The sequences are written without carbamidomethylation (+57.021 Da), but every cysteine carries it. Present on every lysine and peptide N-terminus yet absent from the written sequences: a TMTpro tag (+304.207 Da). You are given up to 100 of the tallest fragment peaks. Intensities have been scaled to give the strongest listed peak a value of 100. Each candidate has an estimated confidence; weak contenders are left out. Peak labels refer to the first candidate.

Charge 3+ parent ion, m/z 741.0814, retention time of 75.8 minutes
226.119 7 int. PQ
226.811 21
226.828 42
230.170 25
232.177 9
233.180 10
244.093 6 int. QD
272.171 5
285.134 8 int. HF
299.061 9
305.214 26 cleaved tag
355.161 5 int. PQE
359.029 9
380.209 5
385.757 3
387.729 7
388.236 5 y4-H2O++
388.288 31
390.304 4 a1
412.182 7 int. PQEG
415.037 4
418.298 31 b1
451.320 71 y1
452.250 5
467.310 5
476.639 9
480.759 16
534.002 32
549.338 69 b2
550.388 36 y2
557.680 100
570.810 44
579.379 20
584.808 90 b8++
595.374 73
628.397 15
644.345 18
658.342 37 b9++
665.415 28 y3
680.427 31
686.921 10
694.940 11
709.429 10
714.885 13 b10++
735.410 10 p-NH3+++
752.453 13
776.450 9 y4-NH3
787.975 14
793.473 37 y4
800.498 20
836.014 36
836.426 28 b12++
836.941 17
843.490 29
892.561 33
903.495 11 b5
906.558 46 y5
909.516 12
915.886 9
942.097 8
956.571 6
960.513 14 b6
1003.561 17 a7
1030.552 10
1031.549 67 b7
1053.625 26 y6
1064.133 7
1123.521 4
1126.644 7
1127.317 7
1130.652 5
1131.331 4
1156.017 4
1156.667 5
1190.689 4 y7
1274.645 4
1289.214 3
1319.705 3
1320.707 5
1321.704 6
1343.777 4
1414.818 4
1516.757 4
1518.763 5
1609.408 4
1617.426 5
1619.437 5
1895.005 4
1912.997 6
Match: LMPQEGAHFLQDVK
Confidence in the match: 0.99
Elemental formula: C88[13C]14H163N21[15N]4O27S; Calculated mass: 2220.2222 Da; Error: +0.1 ppm; Share of listed intensity explained: 44%; Bond coverage: 11 of 13; Source protein: Putative amino acid transporter (Bd1771, Q6MM71); Position in protein: 193-206; Organism: Bdellovibrio bacteriovorus; Observed mass: 2220.222 Da; Order taken from the database: P3-E5

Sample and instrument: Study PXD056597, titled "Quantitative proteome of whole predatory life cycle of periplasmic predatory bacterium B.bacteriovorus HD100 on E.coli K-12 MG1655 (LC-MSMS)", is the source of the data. Sample origin: Bdellovibrio bacteriovorus HD100. Peptides were generated by digestion with trypsin. The mass spectrometer was Orbitrap Fusion Lumos.